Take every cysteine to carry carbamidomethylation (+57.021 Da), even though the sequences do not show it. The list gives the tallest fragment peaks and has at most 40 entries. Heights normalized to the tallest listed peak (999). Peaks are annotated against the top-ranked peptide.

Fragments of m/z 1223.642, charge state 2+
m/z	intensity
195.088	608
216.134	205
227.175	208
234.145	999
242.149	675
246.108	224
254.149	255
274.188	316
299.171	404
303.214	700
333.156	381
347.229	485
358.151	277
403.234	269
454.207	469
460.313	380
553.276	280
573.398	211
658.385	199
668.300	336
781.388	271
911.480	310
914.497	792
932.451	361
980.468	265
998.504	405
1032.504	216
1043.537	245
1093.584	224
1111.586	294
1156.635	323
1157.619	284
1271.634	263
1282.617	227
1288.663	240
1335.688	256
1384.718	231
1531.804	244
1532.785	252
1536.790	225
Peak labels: 216.134 is y2-H2O, 234.145 is y2, 242.149 is b2, 246.108 is int. TGS, 299.171 is b3, 333.156 is int. QGF, 347.229 is y3, 460.313 is y4, 573.398 is y5, 911.480 is b8, 998.504 is b9, 1093.584 is b10-H2O, 1111.586 is b10, 1335.688 is y15
Assignment: LQGFQLSHSLGGGTGSGMGTLLISK (prob. 90%)
Modifications: none | Intensity explained: 39% | Cleavages seen: 9 of 24 | Observed mass: 2445.269 Da | Specificity: one end was not made by the enzyme | Order not fixed by the main ion series: L1-Q2, F4-H8, G11-T20, S24-K25

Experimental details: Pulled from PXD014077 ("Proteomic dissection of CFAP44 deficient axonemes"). Organism of origin: Leishmania mexicana MHOM/GT/2001/U1103. Sample details: strain: MHOM/GT/2001/U1103 Cas9 T7; material: flagellar skeletons (axonemes) of promastigotes; genotype: parental (Cas9 T7); extract: detergent- and salt-insoluble flagellar skeleton fraction. Digestion: trypsin. The instrument was Q Exactive, and the fragmentation method was HCD.